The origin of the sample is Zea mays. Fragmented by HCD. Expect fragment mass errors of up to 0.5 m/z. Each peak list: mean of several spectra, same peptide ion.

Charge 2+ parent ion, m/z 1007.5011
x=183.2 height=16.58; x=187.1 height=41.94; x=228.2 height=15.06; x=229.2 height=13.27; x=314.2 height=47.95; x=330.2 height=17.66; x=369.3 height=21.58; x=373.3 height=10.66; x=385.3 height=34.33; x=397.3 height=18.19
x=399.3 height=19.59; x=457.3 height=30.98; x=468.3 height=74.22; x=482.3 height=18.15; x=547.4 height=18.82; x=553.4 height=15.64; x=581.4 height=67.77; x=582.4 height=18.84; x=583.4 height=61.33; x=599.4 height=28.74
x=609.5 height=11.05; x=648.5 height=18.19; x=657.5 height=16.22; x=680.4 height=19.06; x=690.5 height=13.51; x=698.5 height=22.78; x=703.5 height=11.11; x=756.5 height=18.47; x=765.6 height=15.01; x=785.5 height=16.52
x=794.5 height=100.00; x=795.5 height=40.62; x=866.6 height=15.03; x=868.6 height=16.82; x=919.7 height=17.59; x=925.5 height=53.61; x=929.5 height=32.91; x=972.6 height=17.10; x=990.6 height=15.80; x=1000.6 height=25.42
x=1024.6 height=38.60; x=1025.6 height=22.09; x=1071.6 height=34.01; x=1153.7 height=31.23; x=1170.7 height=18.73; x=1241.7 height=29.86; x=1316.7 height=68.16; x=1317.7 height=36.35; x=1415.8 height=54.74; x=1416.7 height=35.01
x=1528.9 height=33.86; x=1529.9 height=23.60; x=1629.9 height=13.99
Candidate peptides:
#1 DVVATIVYEVMPNPSDHK, probability 99%
Molecular formula: C89H140N22O29S
Intensity explained: 67%
Backbone bonds with an ion: 11 of 17
Order taken from the database: D1-V3, P12-N13, P14-S15, D16-K18
Assigned peaks: a2 = 187.1, b3 = 314.2, b4 = 385.3, y3 = 399.3, b5-H2O = 468.3, b6-H2O = 581.4, b6-H2O isotope = 582.4, y5 = 583.4, b6 = 599.4, b7-H2O = 680.4, b7 = 698.5, y7 = 794.5, y7 isotope = 795.5, y8 = 925.5, b9-H2O = 972.6, b9 = 990.6, y9 = 1024.6, y9 isotope = 1025.6, b10-H2O = 1071.6, y10 = 1153.7, y11 = 1316.7, y12 = 1415.8, y12 isotope = 1416.7, y13 = 1528.9, y13 isotope = 1529.9, y14 = 1629.9